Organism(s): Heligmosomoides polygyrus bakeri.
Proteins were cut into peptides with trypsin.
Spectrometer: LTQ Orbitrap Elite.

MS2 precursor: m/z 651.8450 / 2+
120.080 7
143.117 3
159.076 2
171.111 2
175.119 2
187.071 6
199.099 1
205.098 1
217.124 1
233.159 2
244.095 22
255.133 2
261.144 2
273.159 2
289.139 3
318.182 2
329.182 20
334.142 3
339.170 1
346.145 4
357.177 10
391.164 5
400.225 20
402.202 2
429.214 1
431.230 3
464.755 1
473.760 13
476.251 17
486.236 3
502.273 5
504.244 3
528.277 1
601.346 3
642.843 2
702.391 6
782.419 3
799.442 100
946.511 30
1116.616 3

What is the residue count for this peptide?
A total of 12 residues.

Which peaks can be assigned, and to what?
{"799.442": "y7", "946.511": "y8", "244.095": "b3", "400.225": "y7^2", "329.182": "a4", "476.251": "a5", "473.760": "y8^2", "357.177": "b4", "120.080": "Imm-F", "187.071": "b2", "702.391": "y6", "502.273": "y4", "504.244": "b5", "486.236": "b5-H2O", "782.419": "y7-NH3", "601.346": "y5", "1116.616": "y10", "159.076": "a2", "175.119": "y1", "318.182": "GLF internal", "642.843": "prec-H2O^2", "464.755": "y8-H2O^2", "339.170": "b4-H2O"}

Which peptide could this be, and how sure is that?
GEGLFPTVNVNR (99%)

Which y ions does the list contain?
y1, y4, y5, y6, y7, y8 and y10.

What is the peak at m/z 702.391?
m/z: 702.391 | Ion: y6 | Description: the last 6 residues (TVNVNR), charge 1+

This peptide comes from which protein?
EGF-like domain-containing protein (HPBE_LOCUS13055, A0A3P7Z4N2), residues 705 to 716.

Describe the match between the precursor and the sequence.
Calculated m/z 651.8437 implies an error of +2.0 ppm.